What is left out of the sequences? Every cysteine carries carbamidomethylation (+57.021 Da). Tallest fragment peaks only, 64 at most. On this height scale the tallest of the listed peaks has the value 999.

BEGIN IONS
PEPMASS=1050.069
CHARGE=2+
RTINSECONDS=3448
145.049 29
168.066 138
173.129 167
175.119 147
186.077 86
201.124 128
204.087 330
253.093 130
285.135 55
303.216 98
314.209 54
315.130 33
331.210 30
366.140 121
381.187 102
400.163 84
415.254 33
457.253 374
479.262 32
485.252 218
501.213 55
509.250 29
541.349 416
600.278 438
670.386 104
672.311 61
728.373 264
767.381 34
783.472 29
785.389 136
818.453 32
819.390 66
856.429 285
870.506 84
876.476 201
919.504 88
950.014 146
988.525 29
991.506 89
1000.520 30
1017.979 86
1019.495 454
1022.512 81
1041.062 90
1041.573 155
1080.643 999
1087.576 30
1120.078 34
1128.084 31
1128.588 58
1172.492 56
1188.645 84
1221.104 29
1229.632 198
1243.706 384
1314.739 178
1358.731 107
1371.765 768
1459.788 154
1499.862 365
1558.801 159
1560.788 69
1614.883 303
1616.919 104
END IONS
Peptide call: VTFHN[+0.9840]KGAYPLSIEPIGVR, 0.99
PTMs: deamidation on N5
Elemental formula: C97H151N25O27
Theoretical neutral mass: 2098.1211 Da
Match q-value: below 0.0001
Protein match: Ceruloplasmin (CP, P00450)
Residues: 463-481
Protein's organism: Homo sapiens
Fragment matches:
m/z 173.129: a2
m/z 175.119: y1
m/z 201.124: b2
m/z 253.093: internal-HN[+0.9840]
m/z 285.135: internal-FH
m/z 314.209: internal-LSI
m/z 331.210: y3
m/z 381.187: internal-HN[+0.9840]K
m/z 400.163: internal-FHN[+0.9840]
m/z 457.253: a4
m/z 485.252: b4
m/z 501.213: internal-TFHN[+0.9840]
m/z 541.349: y5
m/z 600.278: b5
m/z 670.386: y6
m/z 728.373: b6
m/z 767.381: b7-H2O
m/z 783.472: y7
m/z 785.389: b7
m/z 856.429: b8
m/z 870.506: y8
m/z 876.476: y16^2
m/z 950.014: y17^2
m/z 991.506: a9
m/z 1019.495: b9
m/z 1041.062: prec-H2O^2
m/z 1080.643: y10
m/z 1229.632: b11
m/z 1243.706: y11
m/z 1314.739: y12
m/z 1371.765: y13
m/z 1499.862: y14
m/z 1558.801: b14
m/z 1614.883: y15

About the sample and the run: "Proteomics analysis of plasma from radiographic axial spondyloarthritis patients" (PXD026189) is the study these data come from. Sample origin: Homo sapiens. Experimental condition: material: depleted plasma; time: baseline; treatment: none (pre-treatment); clinical group: axial spondyloarthritis, non-responder. Cleaved with trypsin. MS/MS acquired on Q Exactive HF.